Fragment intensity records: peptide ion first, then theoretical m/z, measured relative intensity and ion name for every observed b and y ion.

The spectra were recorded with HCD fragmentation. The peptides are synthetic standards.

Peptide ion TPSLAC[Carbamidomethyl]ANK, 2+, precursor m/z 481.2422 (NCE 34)
147.113 16.2 <y1> | 199.108 36.1 <b2> | 261.156 16.9 <y2> | 286.140 11.4 <b3> | 332.193 13.6 <y3> |
338.676 1.2 <y6++> | 399.224 3.5 <b4> | 430.718 100.0 <y8++> | 470.261 2.8 <b5> | 492.223 24.3 <y4> |
563.261 57.4 <y5> | 676.345 33.4 <y6> | 701.329 1.6 <b7> | 763.377 86.5 <y7> | 860.429 11.9 <y8>

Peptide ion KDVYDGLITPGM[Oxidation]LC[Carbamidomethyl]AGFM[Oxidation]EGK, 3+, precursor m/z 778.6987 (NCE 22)
147.113 1.6 <y1> | 204.134 4.9 <y2> | 244.129 0.5 <b2> | 333.177 3.8 <y3> | 343.198 1.3 <b3> |
378.173 0.6 <y7++> | 396.200 1.3 <b7++> | 452.742 2.3 <b8++> | 458.189 5.1 <y8++> | 480.212 4.0 <y4> |
503.266 14.3 <b9++> | 506.261 2.2 <b4> | 514.731 3.8 <y9++> | 580.303 1.7 <b11++> | 588.248 2.7 <y10++> |
616.759 0.7 <y11++> | 621.288 3.7 <b5> | 627.281 3.3 <y5> | 653.821 6.3 <b12++> | 665.285 100.0 <y12++> |
678.309 2.3 <b6> | 684.302 21.3 <y6> | 710.363 3.7 <b13++> | 715.809 24.5 <y13++> | 755.339 16.3 <y7> |
772.351 2.0 <y14++> | 790.378 2.5 <b14++> | 791.393 18.1 <b7> | 825.897 1.4 <b15++> | 904.477 27.7 <b8> |
914.918 0.9 <y17++> | 915.370 16.8 <y8> | 1005.525 42.9 <b9> | 1028.454 7.8 <y9> | 1159.599 1.9 <b11> |
1232.511 2.1 <y11> | 1306.635 2.7 <b12> | 1329.564 8.9 <y12> | 1419.719 1.3 <b13> | 1430.611 0.8 <y13>

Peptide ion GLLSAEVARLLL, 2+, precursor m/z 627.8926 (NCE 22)
132.102 7.2 <y1> | 171.113 11.3 <b2> | 245.186 21.8 <y2> | 284.197 21.9 <b3> | 358.270 6.0 <y3> |
371.229 15.9 <b4> | 442.266 10.0 <b5> | 442.782 0.8 <y8++> | 449.261 80.1 <b9++> | 486.298 2.0 <y9++> |
505.803 79.3 <b10++> | 514.371 18.5 <y4> | 542.840 19.0 <y10++> | 562.345 60.3 <b11++> | 571.309 10.8 <b6> |
585.408 33.3 <y5> | 670.377 12.8 <b7> | 684.477 27.0 <y6> | 741.414 6.8 <b8> | 813.519 44.2 <y7> |
884.556 32.3 <y8> | 897.515 31.1 <b9> | 971.588 62.1 <y9> | 1010.599 100.0 <b10> | 1084.672 7.4 <y10> |
1123.683 16.1 <b11>

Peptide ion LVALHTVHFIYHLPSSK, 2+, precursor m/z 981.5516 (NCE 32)
213.160 13.4 <b2> | 234.145 10.9 <y2> | 284.197 26.4 <b3> | 321.177 9.6 <y3> | 418.230 100.0 <y4> |
509.795 5.2 <b9++> | 531.314 13.3 <y5> | 534.340 9.9 <b5> | 566.337 6.9 <b10++> | 635.388 11.6 <b6> |
647.869 4.2 <b11++> | 668.373 12.1 <y6> | 734.456 10.1 <b7> | 783.415 8.2 <y13++> | 831.436 9.1 <y7> |
871.515 11.8 <b8> | 944.520 4.8 <y8> | 1018.583 14.1 <b9> | 1091.588 5.7 <y9> | 1131.667 13.4 <b10> |
1228.647 12.5 <y10> | 1294.731 18.1 <b11> | 1327.716 5.9 <y11> | 1428.763 7.0 <y12> | 1431.790 17.6 <b12> |
1544.874 11.0 <b13> | 1565.822 4.8 <y13>

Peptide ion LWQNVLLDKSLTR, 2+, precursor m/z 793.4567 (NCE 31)
175.119 7.4 <y1> | 276.167 3.3 <y2> | 300.171 44.0 <b2> | 389.251 4.3 <y3> | 428.229 15.1 <b3> |
476.283 17.1 <y4> | 522.824 3.6 <y9++> | 542.272 12.4 <b4> | 579.846 8.9 <y10++> | 604.378 37.7 <y5> |
641.341 18.4 <b5> | 643.875 41.1 <y11++> | 719.405 36.5 <y6> | 736.915 33.6 <y12++> | 754.425 4.9 <b6> |
832.489 51.4 <y7> | 945.573 100.0 <y8> | 982.536 1.4 <b8> | 1044.641 31.7 <y9> | 1158.684 55.1 <y10> |
1286.743 44.1 <y11>

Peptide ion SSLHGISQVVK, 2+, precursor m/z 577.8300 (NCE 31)
147.113 36.1 <y1> | 175.071 6.7 <b2> | 246.181 22.9 <y2> | 345.250 5.1 <y3> | 405.709 3.9 <b8++> |
425.214 36.3 <b4> | 434.256 100.0 <y8++> | 455.243 9.9 <b9++> | 482.236 11.3 <b5> | 490.798 35.4 <y9++> |
534.314 11.2 <y10++> | 595.320 15.4 <b6> | 682.352 8.8 <b7> | 730.446 61.8 <y7> | 810.410 16.2 <b8> |
867.505 23.5 <y8> | 909.479 28.2 <b9> | 1008.547 16.7 <b10>

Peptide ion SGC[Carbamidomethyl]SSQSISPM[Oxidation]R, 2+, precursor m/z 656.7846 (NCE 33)
145.061 11.6 <b2> | 175.119 11.4 <y1> | 305.091 43.8 <b3> | 322.154 2.3 <y2> | 392.123 6.5 <b4> |
419.207 62.3 <y3> | 479.155 4.5 <b5> | 506.239 100.0 <y4> | 584.758 3.5 <y10++> | 607.214 5.0 <b6> |
619.323 29.2 <y5> | 694.246 4.7 <b7> | 706.355 64.8 <y6> | 807.330 1.8 <b8> | 834.414 31.1 <y7> |
894.362 2.3 <b9> | 921.446 30.4 <y8> | 1008.478 38.2 <y9>

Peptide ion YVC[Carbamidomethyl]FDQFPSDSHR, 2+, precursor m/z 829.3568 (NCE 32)
175.119 20.4 <y1> | 263.139 17.3 <b2> | 399.210 31.1 <y3> | 698.322 100.0 <y6> | 845.390 33.3 <y7> |
973.449 32.2 <y8> | 1088.476 34.7 <y9> | 1235.544 22.8 <y10> | 1395.575 16.7 <y11>

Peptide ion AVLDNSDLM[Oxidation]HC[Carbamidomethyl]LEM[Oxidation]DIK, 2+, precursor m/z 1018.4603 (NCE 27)
147.113 23.2 <y1> | 171.113 29.2 <b2> | 260.197 100.0 <y2> | 284.197 10.1 <b3> | 375.224 14.7 <y3> |
399.224 10.4 <b4> | 513.267 8.8 <b5> | 522.259 17.4 <y4> | 651.302 15.4 <y5> | 661.301 6.9 <y10++> |
715.326 22.4 <b7> | 762.331 6.7 <y12++> | 764.386 12.8 <y6> | 819.352 58.4 <y13++> | 828.410 11.1 <b8> |
831.352 7.0 <b14++> | 876.865 31.6 <y14++> | 888.865 47.8 <b15++> | 924.417 30.1 <y7> | 933.408 64.4 <y15++> |
945.408 13.3 <b16++> | 975.445 7.2 <b9> | 1061.475 45.4 <y8> | 1112.504 9.4 <b10> | 1208.511 25.6 <y9> |
1272.535 11.2 <b11> | 1321.595 23.4 <y10> | 1385.619 14.7 <b12> | 1436.622 9.9 <y11> | 1514.661 16.6 <b13> |
1523.654 9.2 <y12> | 1661.697 5.8 <b14> | 1752.724 6.9 <y14> | 1776.724 35.4 <b15>

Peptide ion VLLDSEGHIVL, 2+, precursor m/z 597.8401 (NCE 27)
132.102 20.7 <y1> | 213.160 73.0 <b2> | 231.170 10.4 <y2> | 326.244 7.9 <b3> | 426.217 6.2 <b8++> |
441.271 5.2 <b4> | 482.759 12.0 <b9++> | 491.764 13.7 <y9++> | 538.335 5.6 <y5> | 548.306 6.6 <y10++> |
754.409 17.9 <y7> | 851.426 24.5 <b8> | 869.436 46.6 <y8> | 964.510 15.7 <b9> | 982.520 100.0 <y9> |
1063.578 7.9 <b10> | 1095.604 10.0 <y10>

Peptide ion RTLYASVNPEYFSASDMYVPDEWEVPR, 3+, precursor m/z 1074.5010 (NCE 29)
175.119 8.5 <y1> | 272.172 21.2 <y2> | 371.240 6.6 <y3> | 514.246 11.6 <y8++> | 647.825 3.8 <b11++> |
686.362 10.1 <y5> | 815.405 12.5 <y6> | 901.423 7.3 <b16++> | 905.484 67.4 <b8> | 930.432 7.4 <y7> |
1027.484 100.0 <y8> | 1126.553 25.5 <y9> | 1131.579 9.0 <b10> | 1289.616 27.1 <y10> | 1294.643 7.4 <b11> |
1420.657 8.3 <y11> | 1441.711 5.0 <b12> | 1535.683 6.0 <y12>

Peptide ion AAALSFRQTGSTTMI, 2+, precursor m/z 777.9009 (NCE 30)
143.081 33.4 <b2> | 214.119 100.0 <b3> | 263.142 78.4 <y2> | 327.203 28.8 <b4> | 845.463 20.2 <b8> |
946.510 37.6 <b9> | 1003.532 33.0 <b10> | 1090.564 48.7 <b11> | 1141.567 24.5 <y10> | 1191.612 38.0 <b12> |
1228.599 49.8 <y11> | 1292.659 44.4 <b13>

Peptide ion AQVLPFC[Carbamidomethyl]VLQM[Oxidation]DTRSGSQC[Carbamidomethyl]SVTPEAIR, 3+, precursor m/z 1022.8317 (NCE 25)
175.119 3.1 <y1> | 200.103 34.5 <b2> | 299.171 70.8 <b3> | 359.240 1.2 <y3> | 412.255 19.2 <b4> |
509.308 0.8 <b5> | 585.336 6.0 <y5> | 656.377 1.2 <b6> | 686.383 4.9 <y6> | 774.383 1.7 <y14++> |
785.452 0.8 <y7> | 824.907 5.5 <y15++> | 872.484 2.4 <y8> | 882.421 2.3 <y16++> | 910.445 1.5 <b16++> |
915.476 1.8 <b8> | 955.938 3.2 <y17++> | 1019.968 6.1 <y18++> | 1028.560 1.1 <b9> | 1032.514 2.6 <y9> |
1076.510 8.4 <y19++> | 1126.044 3.1 <y20++> | 1160.573 1.0 <y10> | 1191.056 1.0 <b21++> | 1206.059 5.7 <y21++> |
1241.580 1.4 <b22++> | 1247.605 1.9 <y11> | 1279.593 4.0 <y22++> | 1304.626 1.0 <y12> | 1328.120 100.0 <y23++> |
1384.662 14.5 <y24++> | 1391.658 1.2 <y13> | 1434.196 9.7 <y25++> | 1648.807 1.2 <y15>

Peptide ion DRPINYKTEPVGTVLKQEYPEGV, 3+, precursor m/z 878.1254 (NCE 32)
118.086 11.6 <y1> | 175.108 14.4 <y2> | 272.135 23.4 <b2> | 304.150 7.1 <y3> | 401.203 100.0 <y4> |
482.272 9.2 <b4> | 494.764 10.8 <b8++> | 559.285 18.6 <b9++> | 564.266 15.4 <y5> | 596.315 16.9 <b5> |
607.812 7.6 <b10++> | 657.346 11.3 <b11++> | 685.857 4.0 <b12++> | 736.381 5.1 <b13++> | 759.378 23.7 <b6> |
785.915 6.6 <b14++> | 842.457 10.0 <b15++> | 887.473 20.4 <b7> | 906.504 9.0 <b16++> | 949.463 7.5 <y8> |
970.534 9.7 <b17++> | 988.521 7.3 <b8> | 1035.055 14.1 <b18++> | 1062.547 5.7 <y9> | 1116.587 23.5 <b19++> |
1117.564 40.4 <b9> | 1161.615 4.6 <y10>